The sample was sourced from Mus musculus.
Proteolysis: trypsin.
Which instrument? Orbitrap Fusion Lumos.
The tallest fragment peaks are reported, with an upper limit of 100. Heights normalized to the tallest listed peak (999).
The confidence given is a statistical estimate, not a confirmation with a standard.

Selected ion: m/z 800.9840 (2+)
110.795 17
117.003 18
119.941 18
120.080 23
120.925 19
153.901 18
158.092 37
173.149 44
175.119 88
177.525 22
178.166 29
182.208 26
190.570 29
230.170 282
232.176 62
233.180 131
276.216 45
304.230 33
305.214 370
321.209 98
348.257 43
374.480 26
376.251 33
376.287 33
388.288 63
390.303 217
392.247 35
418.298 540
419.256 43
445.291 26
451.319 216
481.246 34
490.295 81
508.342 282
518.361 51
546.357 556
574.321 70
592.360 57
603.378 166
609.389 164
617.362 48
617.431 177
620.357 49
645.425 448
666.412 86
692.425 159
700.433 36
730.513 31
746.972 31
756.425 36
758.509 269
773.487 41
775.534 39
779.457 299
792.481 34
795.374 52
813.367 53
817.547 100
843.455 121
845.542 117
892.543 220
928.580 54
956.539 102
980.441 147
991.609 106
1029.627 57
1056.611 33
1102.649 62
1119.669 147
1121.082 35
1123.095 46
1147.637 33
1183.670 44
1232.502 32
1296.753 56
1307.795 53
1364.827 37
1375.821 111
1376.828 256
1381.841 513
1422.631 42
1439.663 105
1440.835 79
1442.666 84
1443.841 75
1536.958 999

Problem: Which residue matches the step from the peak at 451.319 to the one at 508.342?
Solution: The peaks are 57.023 apart, matching glycine (G) with residue mass 57.021.

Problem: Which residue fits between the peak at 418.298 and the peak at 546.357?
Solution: Taking the difference yields 128.059, in agreement with glutamine (Q), residue mass 128.059.

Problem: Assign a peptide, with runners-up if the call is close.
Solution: {"[TMTpro]-IQVLSM[Oxidation]TGK[TMTpro]": 0.99}

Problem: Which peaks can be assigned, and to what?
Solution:
y1 451.319
y2 508.342
y3 609.389
y4 756.425
y5 843.455
y6 956.539
y8 1183.670
b1 418.298
b2 546.357
b3 645.425
b4 758.509
b5 845.542
y3-NH3 592.360
y4-CH4SO 692.425
y5-CH4SO 779.457
y6-CH4SO 892.543
y7-CH4SO 991.609
y8-CH4SO 1119.669
b6-CH4SO 928.580
b7-CH4SO 1029.627
a1 390.303
a2 518.361
a3 617.431
a4 730.513
a5 817.547
cleaved tag 305.214

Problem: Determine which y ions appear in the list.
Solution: y1, y2, y3, y4, y5, y6 and y8.

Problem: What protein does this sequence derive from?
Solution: Mitochondrial ornithine transporter 1 (Slc25a15, Q9WVD5), residues 237 to 245.

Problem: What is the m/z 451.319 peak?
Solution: The identity of the m/z 451.319 peak is y1: the last residue (K), charge 1+.

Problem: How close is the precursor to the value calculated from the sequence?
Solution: Taking 800.9830 as the calculated m/z, the error equals +1.2 ppm.